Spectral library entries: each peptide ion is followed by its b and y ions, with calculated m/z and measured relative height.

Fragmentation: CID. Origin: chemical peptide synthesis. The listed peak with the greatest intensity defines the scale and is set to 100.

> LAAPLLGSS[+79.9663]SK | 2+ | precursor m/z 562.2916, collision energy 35
185.13	26	b2+
234.14	2	y2+
256.17	27	b3+
353.22	1	b4+
386.19	7	y7++
401.14	4	y3+
434.71	33	y8++
466.30	11	b5+
470.23	87	y9++
488.18	5	y4+
505.75	4	y10++
545.20	34	y5+
579.39	19	b6+
636.41	4	b7+
658.28	11	y6+
723.44	3	b8+
771.36	5	y7+
868.42	100	y8+
939.45	33	y9+
977.47	1	b10+
1010.49	5	y10+

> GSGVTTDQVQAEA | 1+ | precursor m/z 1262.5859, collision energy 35
618.27	3	b7+
645.32	5	y6+
746.33	12	b8+
760.35	2	y7+
845.40	40	b9+
861.39	3	y8+
962.44	9	y9+
973.46	34	b10+
1044.50	53	b11+
1061.51	1	y10+
1118.53	8	y11+
1173.54	100	b12+

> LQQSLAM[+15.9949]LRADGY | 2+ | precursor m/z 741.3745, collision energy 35
239.10	5	y2+
242.15	15	b2+
354.13	5	y3+
370.21	13	b3+
421.20	2	y7++
425.17	9	y4+
456.72	6	y8++
457.24	5	b4+
513.26	8	y9++
529.29	4	b9++
556.77	12	y10++
564.81	13	b10++
570.32	32	b5+
581.27	60	y5+
620.80	43	y11++
622.33	63	b11++
641.36	24	b6+
650.84	30	b12++
684.83	63	y12++
694.35	44	y6+
788.40	14	b7+
841.39	45	y7+
901.48	19	b8+
912.42	100	y8+
1025.51	26	y9+
1057.58	33	b9+
1112.54	46	y10+
1128.62	13	b10+
1240.60	63	y11+
1243.65	2	b11+

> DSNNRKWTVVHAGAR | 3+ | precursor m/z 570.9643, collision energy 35
175.12	4	y1+
256.14	19	y5++
303.18	14	y3+
305.67	12	y6++
355.21	5	y7++
374.21	45	y4+
405.73	7	y8++
431.15	3	b4+
451.22	27	b7++
498.77	18	y9++
501.74	8	b8++
511.27	100	y5+
551.28	29	b9++
562.82	5	y10++
587.25	26	b5+
600.81	18	b10++
610.34	59	y6+
640.87	1	y11++
669.34	44	b11++
697.89	4	y12++
704.86	14	b12++
709.41	22	y7+
715.35	19	b6+
733.37	3	b13++
754.91	15	y13++
768.89	7	b14++
810.46	23	y8+
901.43	5	b7+
996.54	4	y9+
1002.48	3	b8+
1101.54	5	b9+
1200.61	7	b10+

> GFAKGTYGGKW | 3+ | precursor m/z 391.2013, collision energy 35
205.10	11	y1+
224.12	6	y4++
276.13	1	b3+
281.65	1	b6++
305.65	6	y5++
333.19	1	y2+
363.18	4	b7++
384.69	3	y7++
447.24	19	y4+
448.73	7	y8++
484.25	100	y9++
562.30	4	b6+
610.30	1	y5+
725.36	2	b7+

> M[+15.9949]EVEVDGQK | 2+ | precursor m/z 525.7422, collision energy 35
277.09	37	b2+
332.19	25	y3+
376.15	69	b3+
387.70	5	y7++
447.22	40	y4+
452.22	5	y8++
505.20	22	b4+
546.29	28	y5+
604.26	11	b5+
675.33	100	y6+
719.29	12	b6+
774.40	94	y7+
776.31	2	b7+
903.44	6	y8+
904.37	6	b8+

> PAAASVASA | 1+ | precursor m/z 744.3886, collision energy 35
240.13	23	b3+
311.17	55	b4+
398.20	42	b5+
434.22	5	y5+
497.27	57	b6+
505.26	10	y6+
568.31	100	b7+
576.30	12	y7+
647.34	3	y8+
655.34	50	b8+

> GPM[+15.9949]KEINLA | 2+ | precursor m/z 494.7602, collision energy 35
155.08	1	b2+
203.14	10	y2+
215.61	4	b4++
302.12	3	b3+
317.18	7	y3+
393.69	27	b7++
430.21	16	b4+
450.24	100	b8++
466.25	8	y8++
559.25	6	b5+
672.34	31	b6+
687.40	8	y6+
786.38	48	b7+
834.44	4	y7+

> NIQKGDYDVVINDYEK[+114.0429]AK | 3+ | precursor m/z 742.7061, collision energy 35
218.15	2	y2+
228.13	4	b2+
271.16	2	b5++
356.19	7	b3+
376.70	2	y5++
410.20	1	b7++
434.21	2	y6++
460.29	14	y3+
467.72	14	b8++
484.29	2	b4+
491.24	11	y7++
517.25	36	b9++
541.31	9	b5+
547.78	24	y8++
566.79	27	b10++
589.33	22	y4+
597.31	28	y9++
623.33	15	b11++
646.85	8	y10++
656.34	7	b6+
680.35	4	b12++
752.39	28	y5+
785.89	2	y12++
819.40	7	b7+
843.40	3	y13++
867.42	36	y6+
871.92	11	y14++
883.92	5	b15++
934.43	31	b8+
935.96	20	y15++
981.46	100	y7+
999.99	8	y16++
1004.98	11	b16++
1033.49	58	b9+
1040.50	23	b17++
1056.53	4	y17++
1094.55	46	y8+
1132.56	56	b10+
1193.62	12	y9+
1245.65	9	b11+

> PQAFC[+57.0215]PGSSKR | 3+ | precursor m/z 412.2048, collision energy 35
175.12	5	y1+
226.12	29	b2+
239.14	3	y4++
297.16	9	b3+
303.21	3	y2+
316.18	40	y6++
390.25	11	y3+
396.20	16	y7++
444.22	16	b4+
469.73	12	y8++
477.28	22	y4+
505.25	100	y9++
534.30	17	y5+
569.28	25	y10++
604.25	20	b5+
631.35	56	y6+
758.33	1	b7+
791.38	5	y7+